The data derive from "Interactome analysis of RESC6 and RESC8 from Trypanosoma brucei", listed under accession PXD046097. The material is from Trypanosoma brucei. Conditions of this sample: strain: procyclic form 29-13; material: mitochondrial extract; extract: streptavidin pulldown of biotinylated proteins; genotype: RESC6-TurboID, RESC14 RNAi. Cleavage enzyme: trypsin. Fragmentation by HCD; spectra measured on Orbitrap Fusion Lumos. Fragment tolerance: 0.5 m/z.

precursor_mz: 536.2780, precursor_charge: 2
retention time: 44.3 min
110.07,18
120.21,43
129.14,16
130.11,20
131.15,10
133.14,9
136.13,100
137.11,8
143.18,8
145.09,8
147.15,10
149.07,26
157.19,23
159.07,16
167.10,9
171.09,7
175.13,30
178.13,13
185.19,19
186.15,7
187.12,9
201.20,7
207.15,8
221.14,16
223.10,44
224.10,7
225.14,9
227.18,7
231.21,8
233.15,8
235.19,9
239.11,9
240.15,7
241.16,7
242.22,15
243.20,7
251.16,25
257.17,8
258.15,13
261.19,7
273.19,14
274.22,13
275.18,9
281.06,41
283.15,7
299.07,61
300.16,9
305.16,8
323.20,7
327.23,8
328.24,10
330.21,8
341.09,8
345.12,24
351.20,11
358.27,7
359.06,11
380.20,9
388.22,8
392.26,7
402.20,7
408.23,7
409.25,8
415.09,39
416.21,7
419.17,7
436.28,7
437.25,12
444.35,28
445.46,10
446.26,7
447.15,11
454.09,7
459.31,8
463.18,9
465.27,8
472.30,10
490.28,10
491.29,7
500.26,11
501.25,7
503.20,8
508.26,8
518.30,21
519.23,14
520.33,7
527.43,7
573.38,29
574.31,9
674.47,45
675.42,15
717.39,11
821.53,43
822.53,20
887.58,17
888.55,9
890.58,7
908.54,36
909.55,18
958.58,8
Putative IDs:
#1 YSFTEVAVR: 0.99
Mods: none; Theoretical neutral mass: 1070.5397 Da; Matched intensity: 33%; Cleavages seen: 7 of 8; Protein match: ATP-grasp domain-containing protein (Tb03.30P12.620, Q57ZC5); Protein positions: 247-255; Observed mass: 1070.541 Da; Residues whose order the peaks leave open: V6-A7
Interpreted peaks:
- y1 +R, 175.13
- y2 +V, 274.22
- y4 +VA, 444.35
- y5 +E, 573.38
- y6 +T, 674.47
- y7 +F, 821.53
- y8 +S, 908.54
- b2 +YS, 251.16
- y1-H2O, 157.19
- y2-NH3, 257.17
- y3-H2O, 327.23
- y3-NH3, 328.24
- y8-H2O, 890.58
- b2-H2O, 233.15
- b3-H2O, 380.20
- a2, 223.10
- p-H2O 2+, 527.43
- imm. F, 120.21
- y4 isotope, 445.46
- y5 isotope, 574.31
- y6 isotope, 675.42
- y7 isotope, 822.53
- y8 isotope, 909.55